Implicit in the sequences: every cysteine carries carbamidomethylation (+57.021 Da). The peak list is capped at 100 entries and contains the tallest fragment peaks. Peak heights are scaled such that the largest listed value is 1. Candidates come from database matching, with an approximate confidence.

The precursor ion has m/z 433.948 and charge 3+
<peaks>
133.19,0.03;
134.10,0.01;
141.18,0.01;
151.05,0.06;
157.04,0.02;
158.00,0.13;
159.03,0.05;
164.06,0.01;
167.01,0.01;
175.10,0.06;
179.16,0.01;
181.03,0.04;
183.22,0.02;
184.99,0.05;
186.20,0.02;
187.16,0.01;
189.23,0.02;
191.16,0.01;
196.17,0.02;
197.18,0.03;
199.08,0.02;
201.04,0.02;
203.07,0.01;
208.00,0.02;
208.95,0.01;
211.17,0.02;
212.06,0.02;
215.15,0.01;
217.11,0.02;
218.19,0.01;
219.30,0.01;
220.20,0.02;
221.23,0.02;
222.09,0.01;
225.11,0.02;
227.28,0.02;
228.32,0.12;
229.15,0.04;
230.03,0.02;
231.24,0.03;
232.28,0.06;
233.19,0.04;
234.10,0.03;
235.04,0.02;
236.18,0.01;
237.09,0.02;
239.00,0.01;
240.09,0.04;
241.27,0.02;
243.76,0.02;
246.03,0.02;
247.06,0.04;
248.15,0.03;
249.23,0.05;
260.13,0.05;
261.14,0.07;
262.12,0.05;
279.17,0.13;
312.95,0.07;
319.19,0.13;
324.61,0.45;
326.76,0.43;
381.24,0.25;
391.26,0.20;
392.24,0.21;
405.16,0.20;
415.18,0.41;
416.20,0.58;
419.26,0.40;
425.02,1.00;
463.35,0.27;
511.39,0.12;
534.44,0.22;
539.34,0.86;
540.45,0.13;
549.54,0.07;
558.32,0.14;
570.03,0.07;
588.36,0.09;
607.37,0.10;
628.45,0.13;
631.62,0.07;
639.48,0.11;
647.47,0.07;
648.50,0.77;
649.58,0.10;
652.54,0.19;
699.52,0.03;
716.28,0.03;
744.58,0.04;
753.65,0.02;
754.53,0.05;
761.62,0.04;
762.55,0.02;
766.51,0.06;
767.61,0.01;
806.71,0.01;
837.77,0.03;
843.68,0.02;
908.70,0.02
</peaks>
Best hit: LAAVALINAAIQK(+4.03)
Chance of being right: 99%
Mods: a SILAC label on K13 | Backbone bonds with an ion: 8 of 12 | Source protein: Ras GTPase-activating-like protein IQGAP1 (IQGAP1, P46940) | Residues: 389-401
Labelled peaks: 133.19 [y1-H2O]; 151.05 [y1]; 228.32 [a3]; 279.17 [y2]; 324.61 [y6++]; 326.76 [b7++]; 381.24 [y7++]; 392.24 [y3]; 419.26 [b9++]; 463.35 [y4]; 511.39 [b11++]; 534.44 [y5]; 539.34 [b6]; 540.45 [b6 iso1]; 558.32 [y11++]; 648.50 [y6]; 649.58 [y6 iso1]; 652.54 [b7]; 761.62 [y7]; 762.55 [y7 iso1]; 766.51 [b8]; 767.61 [b8 iso1]

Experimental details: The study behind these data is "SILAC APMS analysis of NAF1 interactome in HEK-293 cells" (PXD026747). Organism(s): Homo sapiens. SILAC (light/medium/heavy) GFP-Trap IP, SDS-PAGE, ten gel slices, in-gel trypsin digestion, nanoLC on LTQ Orbitrap Elite, CID in ion trap. Conditions of this sample: strain: Flp-In T-REx 293; material: cells; time: 3 h induction. The protease here was trypsin. Acquisition was done on LTQ Orbitrap Elite. Fragment masses are of low resolution, good to about 0.5 m/z.